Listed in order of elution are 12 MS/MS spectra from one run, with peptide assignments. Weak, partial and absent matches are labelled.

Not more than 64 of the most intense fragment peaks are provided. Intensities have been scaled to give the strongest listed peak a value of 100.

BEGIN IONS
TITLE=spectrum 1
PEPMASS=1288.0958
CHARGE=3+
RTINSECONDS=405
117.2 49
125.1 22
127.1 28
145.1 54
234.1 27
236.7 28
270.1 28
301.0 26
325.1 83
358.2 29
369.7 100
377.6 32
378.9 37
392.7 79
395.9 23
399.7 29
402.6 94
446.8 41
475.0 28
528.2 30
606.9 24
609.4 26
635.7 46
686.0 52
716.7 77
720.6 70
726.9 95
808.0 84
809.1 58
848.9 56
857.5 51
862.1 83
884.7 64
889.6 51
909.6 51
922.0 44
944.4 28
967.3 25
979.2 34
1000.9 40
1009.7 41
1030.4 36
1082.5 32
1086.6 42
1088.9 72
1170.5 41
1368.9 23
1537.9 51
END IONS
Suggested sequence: no confident match

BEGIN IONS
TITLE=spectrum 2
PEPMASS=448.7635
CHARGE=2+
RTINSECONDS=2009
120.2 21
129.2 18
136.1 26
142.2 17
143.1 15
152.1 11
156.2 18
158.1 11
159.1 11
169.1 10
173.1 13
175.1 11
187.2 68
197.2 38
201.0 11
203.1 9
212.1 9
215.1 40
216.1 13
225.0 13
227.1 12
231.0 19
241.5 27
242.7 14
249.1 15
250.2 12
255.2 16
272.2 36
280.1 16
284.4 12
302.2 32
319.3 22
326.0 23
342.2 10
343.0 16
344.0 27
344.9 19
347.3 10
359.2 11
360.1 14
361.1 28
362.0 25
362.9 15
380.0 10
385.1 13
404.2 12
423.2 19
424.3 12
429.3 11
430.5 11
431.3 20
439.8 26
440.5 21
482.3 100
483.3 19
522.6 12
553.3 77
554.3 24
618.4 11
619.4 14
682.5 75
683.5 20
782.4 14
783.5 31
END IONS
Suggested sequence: LTEAPLPR
Confidence: confident
Mass error: -0.3 ppm
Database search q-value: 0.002
Explained peaks:
175.1,y1
187.2,a2
197.2,b2-H2O
215.1,b2
255.2,y2-NH3
272.2,y2
385.1,y3
439.8,precursor-H2O^2+
482.3,y4
483.3,y4 13C
553.3,y5
554.3,y5 13C
682.5,y6
683.5,y6 13C
783.5,y7

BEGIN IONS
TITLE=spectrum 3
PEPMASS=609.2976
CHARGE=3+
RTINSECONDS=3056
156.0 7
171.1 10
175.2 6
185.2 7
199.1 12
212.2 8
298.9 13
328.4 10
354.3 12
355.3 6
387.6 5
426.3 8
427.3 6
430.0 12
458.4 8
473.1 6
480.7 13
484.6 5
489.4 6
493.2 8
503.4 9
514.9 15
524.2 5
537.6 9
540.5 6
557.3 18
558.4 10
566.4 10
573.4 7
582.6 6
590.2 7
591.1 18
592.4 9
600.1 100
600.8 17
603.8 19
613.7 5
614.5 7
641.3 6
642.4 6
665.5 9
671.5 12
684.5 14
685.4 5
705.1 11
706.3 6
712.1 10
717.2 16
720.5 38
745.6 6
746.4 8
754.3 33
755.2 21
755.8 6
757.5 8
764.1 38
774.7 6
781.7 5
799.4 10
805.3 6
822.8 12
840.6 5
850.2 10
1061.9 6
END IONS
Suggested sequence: no confident match

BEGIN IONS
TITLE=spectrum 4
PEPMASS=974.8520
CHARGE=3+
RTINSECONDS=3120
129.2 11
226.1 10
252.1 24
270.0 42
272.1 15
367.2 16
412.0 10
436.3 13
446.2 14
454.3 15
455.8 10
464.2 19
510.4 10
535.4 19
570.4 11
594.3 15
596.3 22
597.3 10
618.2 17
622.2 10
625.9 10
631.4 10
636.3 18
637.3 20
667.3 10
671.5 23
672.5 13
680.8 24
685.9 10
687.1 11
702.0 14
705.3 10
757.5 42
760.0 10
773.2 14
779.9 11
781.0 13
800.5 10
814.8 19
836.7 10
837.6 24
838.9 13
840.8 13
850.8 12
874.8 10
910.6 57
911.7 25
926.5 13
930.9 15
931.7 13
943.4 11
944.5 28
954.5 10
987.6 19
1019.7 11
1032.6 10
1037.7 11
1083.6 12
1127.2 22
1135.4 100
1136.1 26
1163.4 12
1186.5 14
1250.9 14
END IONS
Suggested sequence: not identified

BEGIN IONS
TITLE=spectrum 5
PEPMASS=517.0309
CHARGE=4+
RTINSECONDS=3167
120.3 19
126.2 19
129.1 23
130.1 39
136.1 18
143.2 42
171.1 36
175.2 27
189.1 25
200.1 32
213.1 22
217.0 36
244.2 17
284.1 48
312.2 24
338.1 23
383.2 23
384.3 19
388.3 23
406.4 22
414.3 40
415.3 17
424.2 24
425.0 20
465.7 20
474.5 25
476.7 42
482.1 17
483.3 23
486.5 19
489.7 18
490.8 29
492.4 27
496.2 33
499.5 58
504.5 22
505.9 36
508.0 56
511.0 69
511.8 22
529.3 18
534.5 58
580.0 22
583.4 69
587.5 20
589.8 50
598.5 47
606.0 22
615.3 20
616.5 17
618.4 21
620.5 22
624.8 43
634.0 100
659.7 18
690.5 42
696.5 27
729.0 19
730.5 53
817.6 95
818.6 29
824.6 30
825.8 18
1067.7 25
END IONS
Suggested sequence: no reliable match

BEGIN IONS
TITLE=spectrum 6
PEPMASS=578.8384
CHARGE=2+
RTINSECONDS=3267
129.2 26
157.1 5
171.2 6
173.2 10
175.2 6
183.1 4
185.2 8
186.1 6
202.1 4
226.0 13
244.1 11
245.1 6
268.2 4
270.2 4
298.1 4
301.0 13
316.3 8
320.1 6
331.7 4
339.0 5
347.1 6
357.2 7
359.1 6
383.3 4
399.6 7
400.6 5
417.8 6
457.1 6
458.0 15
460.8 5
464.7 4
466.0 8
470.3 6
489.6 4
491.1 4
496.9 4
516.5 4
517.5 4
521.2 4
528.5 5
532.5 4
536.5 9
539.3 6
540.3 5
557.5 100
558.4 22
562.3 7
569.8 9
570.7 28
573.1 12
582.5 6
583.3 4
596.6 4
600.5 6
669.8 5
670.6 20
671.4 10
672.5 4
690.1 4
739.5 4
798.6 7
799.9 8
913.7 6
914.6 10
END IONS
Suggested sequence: ATTPDALKALR
Confidence: unlikely
Explained peaks:
173.2,b2
175.2,y1
301.0,y5^2+
539.3,b6-H2O
557.5,b6
558.4,b6 13C
569.8,precursor-H2O^2+
600.5,y5
670.6,b7
798.6,b8

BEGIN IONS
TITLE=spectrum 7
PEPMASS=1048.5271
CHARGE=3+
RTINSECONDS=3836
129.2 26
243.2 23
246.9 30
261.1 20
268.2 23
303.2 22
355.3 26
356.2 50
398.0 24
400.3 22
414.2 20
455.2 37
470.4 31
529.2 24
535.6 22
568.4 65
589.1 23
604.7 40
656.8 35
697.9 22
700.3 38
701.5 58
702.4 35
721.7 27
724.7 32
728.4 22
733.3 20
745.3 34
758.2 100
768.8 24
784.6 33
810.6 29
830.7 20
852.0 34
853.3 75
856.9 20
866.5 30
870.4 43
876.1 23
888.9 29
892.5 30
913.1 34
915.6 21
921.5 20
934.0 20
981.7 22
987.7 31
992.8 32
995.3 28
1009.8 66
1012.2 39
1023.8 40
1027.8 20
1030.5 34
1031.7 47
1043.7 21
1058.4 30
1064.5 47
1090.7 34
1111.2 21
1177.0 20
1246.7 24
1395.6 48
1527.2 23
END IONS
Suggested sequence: none found

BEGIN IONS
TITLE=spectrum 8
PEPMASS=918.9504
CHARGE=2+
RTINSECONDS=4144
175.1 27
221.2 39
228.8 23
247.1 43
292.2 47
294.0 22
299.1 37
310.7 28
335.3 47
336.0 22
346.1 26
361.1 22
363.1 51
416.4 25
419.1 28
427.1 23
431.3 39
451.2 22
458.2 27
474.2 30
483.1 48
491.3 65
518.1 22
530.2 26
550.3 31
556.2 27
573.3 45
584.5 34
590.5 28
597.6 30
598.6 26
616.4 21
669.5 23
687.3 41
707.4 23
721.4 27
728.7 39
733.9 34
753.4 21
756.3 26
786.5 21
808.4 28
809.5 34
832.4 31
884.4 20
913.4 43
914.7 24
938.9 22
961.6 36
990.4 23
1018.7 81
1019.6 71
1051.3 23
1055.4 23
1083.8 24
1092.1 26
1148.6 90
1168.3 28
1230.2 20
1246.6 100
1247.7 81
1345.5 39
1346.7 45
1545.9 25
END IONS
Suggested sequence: [Acetyl]-MDTTVVPGGLPHQTEGR
Confidence: possible
Explained peaks:
175.1,y1
361.1,y3
491.3,b4
786.5,b7
1148.6,y11
1247.7,y12 or b12
1346.7,y13

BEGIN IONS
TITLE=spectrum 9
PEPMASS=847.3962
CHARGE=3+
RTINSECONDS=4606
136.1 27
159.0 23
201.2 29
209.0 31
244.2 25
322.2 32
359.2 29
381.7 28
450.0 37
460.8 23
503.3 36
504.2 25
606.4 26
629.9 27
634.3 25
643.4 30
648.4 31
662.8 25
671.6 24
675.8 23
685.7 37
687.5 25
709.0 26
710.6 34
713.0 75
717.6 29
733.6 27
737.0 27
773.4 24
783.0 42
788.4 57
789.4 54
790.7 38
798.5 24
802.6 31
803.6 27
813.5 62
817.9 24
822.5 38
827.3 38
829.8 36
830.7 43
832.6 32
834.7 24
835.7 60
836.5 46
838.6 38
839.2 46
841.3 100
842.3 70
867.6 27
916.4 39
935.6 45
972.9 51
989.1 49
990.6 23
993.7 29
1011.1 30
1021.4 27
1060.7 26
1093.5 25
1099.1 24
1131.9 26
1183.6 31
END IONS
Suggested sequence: GGGFGGGGFRGGGFGGGFRGGGFSGGGFR
Confidence: possible
Explained peaks:
322.2,y2
629.9,y13^2+
790.7,y26^3+
841.3,y9
842.3,y9 13C
1021.4,b13
1183.6,b28^2+

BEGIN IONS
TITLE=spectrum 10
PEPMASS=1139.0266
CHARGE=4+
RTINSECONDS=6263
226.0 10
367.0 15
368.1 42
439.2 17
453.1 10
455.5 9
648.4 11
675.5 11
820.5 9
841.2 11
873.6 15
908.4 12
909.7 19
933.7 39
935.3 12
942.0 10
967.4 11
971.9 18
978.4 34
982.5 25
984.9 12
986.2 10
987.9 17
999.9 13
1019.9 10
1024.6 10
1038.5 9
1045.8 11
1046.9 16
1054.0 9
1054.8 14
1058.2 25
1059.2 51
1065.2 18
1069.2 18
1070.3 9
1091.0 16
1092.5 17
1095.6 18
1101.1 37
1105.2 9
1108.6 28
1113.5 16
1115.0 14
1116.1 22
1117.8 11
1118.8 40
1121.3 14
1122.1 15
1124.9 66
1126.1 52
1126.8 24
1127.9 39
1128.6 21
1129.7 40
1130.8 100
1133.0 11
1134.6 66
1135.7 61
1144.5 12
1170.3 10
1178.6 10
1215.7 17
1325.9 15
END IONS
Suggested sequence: no peptide assigned

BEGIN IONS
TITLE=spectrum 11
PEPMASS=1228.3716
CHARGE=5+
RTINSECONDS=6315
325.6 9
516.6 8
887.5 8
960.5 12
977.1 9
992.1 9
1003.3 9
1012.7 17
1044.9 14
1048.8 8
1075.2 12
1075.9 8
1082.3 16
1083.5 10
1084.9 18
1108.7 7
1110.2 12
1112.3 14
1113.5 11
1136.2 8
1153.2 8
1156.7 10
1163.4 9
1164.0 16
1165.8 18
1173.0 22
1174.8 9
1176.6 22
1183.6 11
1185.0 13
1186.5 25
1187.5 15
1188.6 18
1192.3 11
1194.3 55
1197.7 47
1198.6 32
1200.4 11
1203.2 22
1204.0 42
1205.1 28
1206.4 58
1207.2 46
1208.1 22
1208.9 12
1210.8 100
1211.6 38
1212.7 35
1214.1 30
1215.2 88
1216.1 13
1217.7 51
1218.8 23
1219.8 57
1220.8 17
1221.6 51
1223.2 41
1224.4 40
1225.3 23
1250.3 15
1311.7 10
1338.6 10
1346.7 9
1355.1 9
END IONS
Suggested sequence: no peptide assigned

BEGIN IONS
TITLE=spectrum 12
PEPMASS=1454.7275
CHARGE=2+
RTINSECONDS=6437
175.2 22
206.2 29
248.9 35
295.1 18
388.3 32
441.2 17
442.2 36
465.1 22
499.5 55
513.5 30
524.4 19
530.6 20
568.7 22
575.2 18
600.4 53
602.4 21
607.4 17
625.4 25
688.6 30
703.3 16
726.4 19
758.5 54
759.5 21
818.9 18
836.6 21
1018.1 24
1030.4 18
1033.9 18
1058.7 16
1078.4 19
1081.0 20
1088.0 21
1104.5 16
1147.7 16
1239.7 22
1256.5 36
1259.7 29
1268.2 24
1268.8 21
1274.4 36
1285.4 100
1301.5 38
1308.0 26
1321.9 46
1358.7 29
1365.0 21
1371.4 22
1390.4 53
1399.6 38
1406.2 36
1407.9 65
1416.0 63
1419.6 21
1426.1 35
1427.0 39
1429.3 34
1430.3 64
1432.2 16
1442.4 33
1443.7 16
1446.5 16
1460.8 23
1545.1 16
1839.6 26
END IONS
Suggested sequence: not identified

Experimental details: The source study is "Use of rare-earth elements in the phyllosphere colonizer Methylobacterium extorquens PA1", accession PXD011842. This one is from Methylorubrum extorquens PA1. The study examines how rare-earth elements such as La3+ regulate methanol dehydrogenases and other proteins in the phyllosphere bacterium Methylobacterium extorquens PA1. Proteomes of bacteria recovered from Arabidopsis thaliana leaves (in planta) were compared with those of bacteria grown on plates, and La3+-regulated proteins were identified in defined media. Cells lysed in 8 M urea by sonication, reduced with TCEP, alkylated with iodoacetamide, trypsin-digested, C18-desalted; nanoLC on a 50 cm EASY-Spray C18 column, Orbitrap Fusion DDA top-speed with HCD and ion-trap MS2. Sample conditions: strain: PA1; material: bacterial cells; setting: in planta (Arabidopsis thaliana phyllosphere). Protease: trypsin. MS instrument: Orbitrap Fusion | fragmentation: HCD. MS2 resolution: low (0.5 m/z tolerance).